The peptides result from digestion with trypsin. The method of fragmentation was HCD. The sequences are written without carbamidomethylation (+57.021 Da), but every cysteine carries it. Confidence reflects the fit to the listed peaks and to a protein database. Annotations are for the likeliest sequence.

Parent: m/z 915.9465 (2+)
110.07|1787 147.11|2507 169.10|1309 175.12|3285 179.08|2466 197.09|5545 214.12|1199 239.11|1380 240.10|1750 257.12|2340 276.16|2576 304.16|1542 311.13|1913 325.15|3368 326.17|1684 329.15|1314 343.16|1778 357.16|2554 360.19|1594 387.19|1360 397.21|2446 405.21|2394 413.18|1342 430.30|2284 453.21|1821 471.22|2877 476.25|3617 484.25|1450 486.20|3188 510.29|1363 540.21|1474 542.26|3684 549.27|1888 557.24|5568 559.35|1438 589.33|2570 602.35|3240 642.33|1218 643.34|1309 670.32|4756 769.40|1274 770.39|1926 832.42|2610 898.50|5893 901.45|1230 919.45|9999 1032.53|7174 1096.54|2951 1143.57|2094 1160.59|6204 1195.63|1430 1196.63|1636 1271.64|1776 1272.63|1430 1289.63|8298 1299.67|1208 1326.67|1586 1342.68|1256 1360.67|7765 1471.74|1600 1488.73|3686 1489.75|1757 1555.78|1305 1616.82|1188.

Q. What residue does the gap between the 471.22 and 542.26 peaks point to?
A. For a gap of 71.04, the match is alanine (A), with residue mass 71.04.

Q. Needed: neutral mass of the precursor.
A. 1829.878 Da, obtained as 2 × (m/z − 1.00728).

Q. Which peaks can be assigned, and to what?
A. y8 919.45 | y11 1289.63 | y12 1360.67 | y9 1032.53 | y10 1160.59 | b2-H2O 197.09 | y13 1488.73 | b5 542.26 | y4 476.25 | b3-H2O 325.15 | y1 175.12 | b4 471.22 | y7 832.42 | y5 589.33 | y3 405.21 | int QQ 257.12 | y10-NH3 1143.57 | int QAE-H2O 311.13 | b4-H2O 453.21 | b3 343.16 | y2 304.16 | int QAE 329.15 | y8-H2O 901.45

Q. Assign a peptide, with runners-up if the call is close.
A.
- [+42.0106]-ATQQAEQLSNELATER [99%]

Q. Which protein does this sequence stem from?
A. Myosin-11 (MYH11, P35749), residues 1762 to 1777.

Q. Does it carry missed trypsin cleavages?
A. No missed cleavages.

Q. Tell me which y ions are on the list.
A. y1, y2, y3, y4, y5, y7, y8, y9, y10, y11, y12 and y13.

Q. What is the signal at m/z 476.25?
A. Ion y4 is the peak at m/z 476.25: the last 4 residues (ATER), charge 1+.